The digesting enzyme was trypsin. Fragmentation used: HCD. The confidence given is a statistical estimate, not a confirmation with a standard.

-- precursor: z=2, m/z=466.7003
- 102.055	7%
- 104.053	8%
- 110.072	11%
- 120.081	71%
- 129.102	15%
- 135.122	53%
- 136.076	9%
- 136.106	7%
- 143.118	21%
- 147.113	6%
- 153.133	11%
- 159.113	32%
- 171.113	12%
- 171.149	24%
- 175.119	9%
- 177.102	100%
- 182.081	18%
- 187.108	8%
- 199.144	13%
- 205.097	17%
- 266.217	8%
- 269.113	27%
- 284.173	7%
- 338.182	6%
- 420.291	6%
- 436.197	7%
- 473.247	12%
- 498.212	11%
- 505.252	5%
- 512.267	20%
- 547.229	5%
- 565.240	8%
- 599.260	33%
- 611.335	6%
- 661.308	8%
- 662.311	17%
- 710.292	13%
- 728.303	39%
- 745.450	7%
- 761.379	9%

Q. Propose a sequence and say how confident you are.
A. GFETC[+57.0215]RY (very strong, 99%)

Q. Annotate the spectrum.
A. 182.081 = y1 +Y, 338.182 = y2 +R, 498.212 = y3 +C[+57.0215], 599.260 = y4 +T, 728.303 = y5 +E, 205.097 = b2 +GF, 710.292 = y5-H2O, 177.102 = a2, 547.229 = internal-ETC[+57.0215]R, 102.055 = imm(E), 120.081 = imm(F), 136.076 = imm(Y)

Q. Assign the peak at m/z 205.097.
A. It is b2 at m/z 205.097: the first 2 residues (GF), charge 1+.

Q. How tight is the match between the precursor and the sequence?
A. The deviation from the calculated m/z of 466.7002 is +0.3 ppm.